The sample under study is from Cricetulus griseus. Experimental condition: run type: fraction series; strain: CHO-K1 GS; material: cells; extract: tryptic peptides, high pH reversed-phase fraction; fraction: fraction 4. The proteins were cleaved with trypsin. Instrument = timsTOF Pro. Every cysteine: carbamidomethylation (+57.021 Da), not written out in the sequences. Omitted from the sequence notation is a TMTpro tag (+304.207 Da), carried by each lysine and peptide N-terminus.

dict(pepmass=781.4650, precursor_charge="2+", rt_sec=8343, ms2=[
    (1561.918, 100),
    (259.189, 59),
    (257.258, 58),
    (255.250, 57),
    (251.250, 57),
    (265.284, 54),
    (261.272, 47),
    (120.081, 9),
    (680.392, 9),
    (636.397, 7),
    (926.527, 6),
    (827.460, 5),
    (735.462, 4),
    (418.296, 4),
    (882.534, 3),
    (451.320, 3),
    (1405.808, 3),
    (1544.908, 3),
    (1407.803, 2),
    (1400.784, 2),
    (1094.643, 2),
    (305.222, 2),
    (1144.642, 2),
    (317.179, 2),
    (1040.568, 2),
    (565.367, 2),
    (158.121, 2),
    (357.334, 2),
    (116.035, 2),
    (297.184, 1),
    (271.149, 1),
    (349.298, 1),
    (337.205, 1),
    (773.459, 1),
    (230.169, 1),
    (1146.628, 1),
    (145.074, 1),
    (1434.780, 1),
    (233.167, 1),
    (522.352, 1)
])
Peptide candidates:
1. LFDFVNAK (prob. 0.90)
Mods: only the fixed ones; Molecular formula: C62[13C]14H118N12[15N]4O18; Calculated monoisotopic mass: 1560.9161 Da; Precursor mass error: -0.4 ppm; Intensity explained: 30%; Bond coverage: 7 of 7; From protein: FACT complex subunit SSRP1 (Ssrp1, G3HRJ1); Taxon: Cricetulus griseus; Observed mass: 1560.915 Da
Interpreted peaks:
- 451.320: y1
- 522.352: y2
- 636.397: y3
- 735.462: y4
- 882.534: y5
- 1144.642: y7
- 418.296: b1
- 565.367: b2
- 680.392: b3
- 827.460: b4
- 926.527: b5
- 1040.568: b6
- 1561.918: parent
- 120.081: imm(F)